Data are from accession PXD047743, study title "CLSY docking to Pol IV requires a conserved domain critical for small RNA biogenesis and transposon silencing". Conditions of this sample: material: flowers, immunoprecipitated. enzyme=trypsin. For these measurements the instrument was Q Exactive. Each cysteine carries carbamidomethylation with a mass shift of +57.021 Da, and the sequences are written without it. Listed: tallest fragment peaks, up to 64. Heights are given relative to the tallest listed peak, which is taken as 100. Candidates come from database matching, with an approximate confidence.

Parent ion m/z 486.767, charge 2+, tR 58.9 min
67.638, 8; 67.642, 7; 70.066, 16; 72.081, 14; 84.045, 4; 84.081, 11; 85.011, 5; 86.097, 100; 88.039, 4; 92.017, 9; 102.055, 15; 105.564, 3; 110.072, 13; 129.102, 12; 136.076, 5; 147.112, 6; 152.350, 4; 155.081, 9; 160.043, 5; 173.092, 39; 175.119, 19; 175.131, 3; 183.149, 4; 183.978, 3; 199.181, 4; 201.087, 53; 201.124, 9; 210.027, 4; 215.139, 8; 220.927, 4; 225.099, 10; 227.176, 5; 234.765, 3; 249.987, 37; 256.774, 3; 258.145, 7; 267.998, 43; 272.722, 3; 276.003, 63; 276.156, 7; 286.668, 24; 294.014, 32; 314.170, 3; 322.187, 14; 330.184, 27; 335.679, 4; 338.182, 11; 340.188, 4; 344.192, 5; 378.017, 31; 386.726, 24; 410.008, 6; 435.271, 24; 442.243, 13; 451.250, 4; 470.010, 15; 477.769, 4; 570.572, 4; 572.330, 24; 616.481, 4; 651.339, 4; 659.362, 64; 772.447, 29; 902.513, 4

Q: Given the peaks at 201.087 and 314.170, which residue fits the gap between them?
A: Gap of 113.083 observed, consistent with residue mass 113.084 for leucine or isoleucine (L/I).

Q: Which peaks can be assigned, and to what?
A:
m/z 175.119: y1 +R
m/z 322.187: y2 +F
m/z 435.271: y3 +I
m/z 572.330: y4 +H
m/z 286.668: y4(2+)
m/z 659.362: y5 +S
m/z 330.184: y5(2+)
m/z 772.447: y6 +I
m/z 386.726: y6(2+)
m/z 451.250: y7(2+) +E
m/z 201.087: b2 +AE
m/z 314.170: b3 +I
m/z 651.339: b6 +SHI
m/z 442.243: y7-18(2+)
m/z 173.092: a2
m/z 201.124: internal IS
m/z 225.099: internal SH
m/z 338.182: internal ISH
m/z 84.045: E-18 immonium
m/z 86.097: L/I immonium
m/z 102.055: E immonium
m/z 110.072: H immonium

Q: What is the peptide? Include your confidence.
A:
* AEISHIFR (confidence 99%)

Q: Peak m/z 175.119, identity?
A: Assignment for m/z 175.119: y1, i.e. the last residue (R), charge 1+.

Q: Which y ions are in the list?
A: y1, y2, y3, y4, y5, y6 and y7.